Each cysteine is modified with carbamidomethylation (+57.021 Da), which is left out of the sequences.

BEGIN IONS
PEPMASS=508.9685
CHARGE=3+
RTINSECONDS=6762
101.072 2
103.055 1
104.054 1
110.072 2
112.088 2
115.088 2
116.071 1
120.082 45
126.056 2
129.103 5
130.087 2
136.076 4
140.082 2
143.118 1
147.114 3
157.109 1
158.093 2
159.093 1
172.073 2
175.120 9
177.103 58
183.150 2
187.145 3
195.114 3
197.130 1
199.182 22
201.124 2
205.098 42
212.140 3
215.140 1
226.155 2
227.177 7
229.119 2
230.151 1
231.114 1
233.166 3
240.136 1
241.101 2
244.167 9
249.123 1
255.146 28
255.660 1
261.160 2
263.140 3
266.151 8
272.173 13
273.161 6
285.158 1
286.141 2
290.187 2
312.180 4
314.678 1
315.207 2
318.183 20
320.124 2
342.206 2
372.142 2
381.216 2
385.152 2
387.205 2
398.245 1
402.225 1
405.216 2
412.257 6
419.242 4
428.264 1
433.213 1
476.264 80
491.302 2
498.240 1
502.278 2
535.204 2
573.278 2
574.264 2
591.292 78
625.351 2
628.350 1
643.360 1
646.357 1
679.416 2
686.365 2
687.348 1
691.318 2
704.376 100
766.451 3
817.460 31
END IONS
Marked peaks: 120.08 (Imm-F), 129.10 (y1-H2O), 130.09 (y1-NH3), 147.11 (y1), 199.18 (a2), 226.16 (y2-H2O), 227.18 (b2), 244.17 (y2), 315.21 (y3), 381.22 (b4-NH3), 398.25 (b4), 412.26 (y4), 628.35 (b6-H2O), 646.36 (b6), 679.42 (y7), 766.45 (y8)
Sequences that fit: {"LIGNFTLSGIPPAPK": "high"}
PTMs: none | Bond coverage: 9 of 14 | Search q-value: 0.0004 | From protein: Heat shock protein SSC1, mitochondrial (SSC1, P83784) | Precursor neutral mass: 1523.884 Da | Residues whose order the peaks leave open: G3-N4, F5-T6, G9-P11

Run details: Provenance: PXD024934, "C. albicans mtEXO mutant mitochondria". The biological source of the sample is Candida albicans. Cleaved with trypsin. The instrument in this experiment was LTQ Orbitrap Elite; ions were fragmented by HCD.